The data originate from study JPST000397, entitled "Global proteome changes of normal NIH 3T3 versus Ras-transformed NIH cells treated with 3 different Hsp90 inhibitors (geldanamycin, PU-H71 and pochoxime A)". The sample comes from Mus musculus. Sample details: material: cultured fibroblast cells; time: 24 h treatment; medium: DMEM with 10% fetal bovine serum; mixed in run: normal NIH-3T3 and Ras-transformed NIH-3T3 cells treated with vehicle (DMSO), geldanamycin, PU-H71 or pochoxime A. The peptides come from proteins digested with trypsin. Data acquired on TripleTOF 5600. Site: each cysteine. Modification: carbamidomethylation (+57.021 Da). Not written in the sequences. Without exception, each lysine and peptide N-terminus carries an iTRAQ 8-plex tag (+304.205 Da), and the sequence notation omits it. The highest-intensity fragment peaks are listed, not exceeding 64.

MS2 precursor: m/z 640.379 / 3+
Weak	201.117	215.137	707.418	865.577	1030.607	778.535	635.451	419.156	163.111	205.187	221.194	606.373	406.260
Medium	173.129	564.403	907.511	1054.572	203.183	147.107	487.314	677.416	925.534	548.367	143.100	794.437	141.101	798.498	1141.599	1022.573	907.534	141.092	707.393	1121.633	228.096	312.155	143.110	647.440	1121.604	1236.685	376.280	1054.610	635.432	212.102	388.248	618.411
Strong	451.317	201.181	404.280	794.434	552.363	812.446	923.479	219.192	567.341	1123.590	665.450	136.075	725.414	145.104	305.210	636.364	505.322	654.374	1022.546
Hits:
  VYSASLESLLTK, near certain, 99%
Matched intensity: 52%; Cleavages seen: 11 of 11; Protein: Myb-binding protein 1A (Mybbp1a, Q7TPV4); Protein positions: 972-983; Neutral mass: 1918.115 Da
Fragment ions:
ion	m/z
y1	451.317
y2	552.363
y3	665.450
y4	778.535
y5	865.577
b1	404.280
b2	567.341
b3	654.374
b4	725.414
b5	812.446
b6	925.534
b7	1054.572
b8	1141.599
y3-H2O	647.440
b3-H2O	636.364
b4-H2O	707.393
b5-H2O	794.434
b6-H2O	907.511
b8-H2O	1123.590
b9-H2O	1236.685
a1	376.280
immonium Y	136.075